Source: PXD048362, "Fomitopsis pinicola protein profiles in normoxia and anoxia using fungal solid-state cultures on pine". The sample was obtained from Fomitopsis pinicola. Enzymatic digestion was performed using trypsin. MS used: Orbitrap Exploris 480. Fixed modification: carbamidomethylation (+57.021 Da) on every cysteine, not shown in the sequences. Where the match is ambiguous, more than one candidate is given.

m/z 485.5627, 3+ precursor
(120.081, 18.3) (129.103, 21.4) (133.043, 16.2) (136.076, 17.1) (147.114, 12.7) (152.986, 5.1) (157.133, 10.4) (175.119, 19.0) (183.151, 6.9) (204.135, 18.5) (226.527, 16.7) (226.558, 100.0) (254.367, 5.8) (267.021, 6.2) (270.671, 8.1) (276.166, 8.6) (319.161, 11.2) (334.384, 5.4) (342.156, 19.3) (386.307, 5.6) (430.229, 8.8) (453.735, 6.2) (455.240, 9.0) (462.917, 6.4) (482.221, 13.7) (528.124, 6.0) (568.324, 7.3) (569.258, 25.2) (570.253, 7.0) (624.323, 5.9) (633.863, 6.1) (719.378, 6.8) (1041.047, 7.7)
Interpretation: FGHILASCSYDGK (confident, 99%)
Calculated mass: 1453.6660 Da; Precursor error: +0.2 ppm; Cleavages seen: 8 of 12; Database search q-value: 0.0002; Observed mass: 1453.666 Da
What each peak is:
(120.081, 18.3)(Imm-F) (129.103, 21.4)(y(1)-H2O) (133.043, 16.2)(Imm-C(cam)) (136.076, 17.1)(Imm-Y) (147.114, 12.7)(y(1)) (152.986, 5.1)(none) (157.133, 10.4)(none) (175.119, 19.0)(none) (183.151, 6.9)(none) (204.135, 18.5)(y(2)) (226.527, 16.7)(none) (226.558, 100.0)(none) (254.367, 5.8)(none) (267.021, 6.2)(none) (270.671, 8.1)(none) (276.166, 8.6)(none) (319.161, 11.2)(y(3)) (334.384, 5.4)(none) (342.156, 19.3)(b(3)) (386.307, 5.6)(none) (430.229, 8.8)(none) (453.735, 6.2)(none) (455.240, 9.0)(b(4)) (462.917, 6.4)(none) (482.221, 13.7)(y(4)) (528.124, 6.0)(none) (568.324, 7.3)(b(5)) (569.258, 25.2)(y(5)) (570.253, 7.0)(none) (624.323, 5.9)(none) (633.863, 6.1)(none) (719.378, 6.8)(none) (1041.047, 7.7)(none)